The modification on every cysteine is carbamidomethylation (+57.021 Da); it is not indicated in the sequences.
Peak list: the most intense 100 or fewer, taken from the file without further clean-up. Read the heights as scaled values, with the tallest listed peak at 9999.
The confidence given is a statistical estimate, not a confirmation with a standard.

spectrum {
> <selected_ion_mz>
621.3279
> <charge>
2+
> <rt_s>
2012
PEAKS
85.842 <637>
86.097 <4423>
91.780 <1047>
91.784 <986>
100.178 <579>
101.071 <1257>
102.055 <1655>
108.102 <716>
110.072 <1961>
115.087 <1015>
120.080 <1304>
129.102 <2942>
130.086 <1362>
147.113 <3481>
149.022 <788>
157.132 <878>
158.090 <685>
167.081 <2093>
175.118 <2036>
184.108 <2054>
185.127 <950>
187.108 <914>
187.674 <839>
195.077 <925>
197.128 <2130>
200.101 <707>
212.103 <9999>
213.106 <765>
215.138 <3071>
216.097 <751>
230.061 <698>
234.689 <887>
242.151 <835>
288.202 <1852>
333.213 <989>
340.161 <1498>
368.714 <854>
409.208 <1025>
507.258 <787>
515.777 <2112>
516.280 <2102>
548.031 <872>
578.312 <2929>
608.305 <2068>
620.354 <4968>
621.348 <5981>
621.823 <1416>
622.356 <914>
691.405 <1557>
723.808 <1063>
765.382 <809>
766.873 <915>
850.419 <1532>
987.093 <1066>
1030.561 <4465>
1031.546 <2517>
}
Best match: PNPNQISASSVK (0.85)
Calculated monoisotopic mass: 1240.6412 Da
Precursor mass error: +0.1 ppm
Bond coverage: 5 of 11
Protein's organism: Mus musculus
Residues the ladder does not order: P1-N2, P3-Q5, S7-S9, S10-V11
Fragment matches: 86.097 = immonium L/I | 101.071 = immonium Q | 129.102 = y1-H2O | 130.086 = y1-NH3 | 147.113 = y1 | 184.108 = a2 | 187.108 = internal-SV | 195.077 = b2-NH3 | 212.103 = b2 | 213.106 = b2 iso1 | 242.151 = internal-QI | 333.213 = y3 | 340.161 = internal-PNQ | 507.258 = y10-NH3(2+) | 515.777 = y10(2+) | 516.280 = y10(2+) iso1 | 578.312 = y6 | 691.405 = y7 | 1030.561 = y10

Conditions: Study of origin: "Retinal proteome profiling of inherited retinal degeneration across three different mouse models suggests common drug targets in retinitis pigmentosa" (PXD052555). The sample comes from Mus musculus. Retinal proteomes of inherited retinal degeneration mouse models were compared with age- and sex-matched wild-type mice to find shared disease pathways and possible drug targets in retinitis pigmentosa. This set holds the rd10 cohort reared in darkness to postnatal day 28, then moved to cyclic light and sampled at postnatal day 38, with 6 rd10 and 6 wild-type retinas analysed by data-dependent acquisition. Sample conditions: material: retina; genotype: wild type; health: healthy; time: postnatal day 38; setting: dark rearing to postnatal day 28, then cyclic light rearing for 9 days; sex: female. The protein sample was treated with trypsin for digestion. The peptide ions were fragmented by HCD; the mass spectrometer was Q Exactive.